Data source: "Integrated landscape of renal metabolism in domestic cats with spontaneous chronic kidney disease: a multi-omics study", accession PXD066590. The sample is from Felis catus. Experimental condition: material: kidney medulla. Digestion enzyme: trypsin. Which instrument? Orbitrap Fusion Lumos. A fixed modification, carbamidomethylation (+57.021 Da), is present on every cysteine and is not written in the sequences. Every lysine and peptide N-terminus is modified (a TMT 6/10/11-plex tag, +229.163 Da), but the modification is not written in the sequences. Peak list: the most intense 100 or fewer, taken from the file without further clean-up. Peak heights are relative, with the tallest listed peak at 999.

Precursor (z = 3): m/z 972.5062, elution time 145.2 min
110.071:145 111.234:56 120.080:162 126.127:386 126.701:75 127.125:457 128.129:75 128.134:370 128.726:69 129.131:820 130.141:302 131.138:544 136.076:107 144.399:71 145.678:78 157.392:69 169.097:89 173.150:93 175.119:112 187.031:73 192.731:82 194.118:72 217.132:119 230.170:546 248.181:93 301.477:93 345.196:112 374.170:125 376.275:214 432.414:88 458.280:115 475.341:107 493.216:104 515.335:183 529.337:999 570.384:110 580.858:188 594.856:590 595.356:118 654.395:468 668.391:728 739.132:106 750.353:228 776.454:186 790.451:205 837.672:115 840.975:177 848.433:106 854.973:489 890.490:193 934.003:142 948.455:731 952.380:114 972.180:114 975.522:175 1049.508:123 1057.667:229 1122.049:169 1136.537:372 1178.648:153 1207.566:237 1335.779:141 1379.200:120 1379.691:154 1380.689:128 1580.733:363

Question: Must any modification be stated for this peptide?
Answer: None to report.

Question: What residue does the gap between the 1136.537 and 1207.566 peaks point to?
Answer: Measured gap 71.029 versus residue mass 71.037: a match to alanine (A).

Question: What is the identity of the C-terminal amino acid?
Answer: R, arginine.

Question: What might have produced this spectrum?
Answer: {"DILKEMFPFEASTPTGISASCR": 0.99}

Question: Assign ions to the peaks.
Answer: b5²⁺ = 529.337, reporter = 129.131, y9 = 948.455, b7²⁺ = 668.391, b6²⁺ = 594.856, tag ion = 230.170, reporter = 131.138, b10²⁺ = 854.973, reporter = 127.125, reporter = 126.127, y11 = 1136.537, reporter = 128.134, y15 = 1580.733, reporter = 130.141, y12 = 1207.566, b5 = 1057.667, y7 = 750.353, b9²⁺ = 790.451, b11²⁺ = 890.490, b13-H2O²⁺ = 975.522, immonium F = 120.080, b12²⁺ = 934.003, b7 = 1335.779, internal PFE = 374.170, y10 = 1049.508, b6²⁺+i = 595.356, b2 = 458.280, b1 = 345.196, y1 = 175.119, y4 = 493.216, reporter = 128.129

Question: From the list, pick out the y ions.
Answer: y1, y4, y7, y9, y10, y11, y12 and y15.

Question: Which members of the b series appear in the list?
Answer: b1, b2, b5, b6, b7, b9, b10, b11 and b12.

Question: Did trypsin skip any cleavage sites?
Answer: 1, on the C-terminal side of K4.

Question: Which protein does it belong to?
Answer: Thymopoietin (TMPO, A0ABI7Z763), residues 311 to 332.